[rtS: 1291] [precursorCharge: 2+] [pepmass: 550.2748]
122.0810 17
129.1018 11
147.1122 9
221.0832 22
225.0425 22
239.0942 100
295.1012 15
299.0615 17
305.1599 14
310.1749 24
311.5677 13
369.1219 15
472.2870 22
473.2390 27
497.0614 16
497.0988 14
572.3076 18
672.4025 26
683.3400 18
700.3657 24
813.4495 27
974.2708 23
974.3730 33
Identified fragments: y1 +K = 147.1122, y2 +Y = 310.1749, y3 +Y = 473.2390, y4 +V = 572.3076, y5 +Q = 700.3657, y6 +L = 813.4495, y1-H2O = 129.1018, y5-NH3 = 683.3400
Sequences that fit:
#1 DGNLQVYYK: 99%
Formula: C50H74N12O16; Calculated mass: 1098.5346 Da; Precursor mass error: +0.4 ppm; Share of listed intensity explained: 30%; Species: Spironucleus salmonicida; Measured neutral mass: 1098.535 Da; Residues the ladder does not order: D1-N3

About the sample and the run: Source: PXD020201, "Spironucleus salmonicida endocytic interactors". The sample is from Spironucleus salmonicida. Conditions of this sample: extract: native anti-HA co-immunoprecipitation eluate. Digestion: trypsin. Data acquired on Orbitrap Fusion Lumos.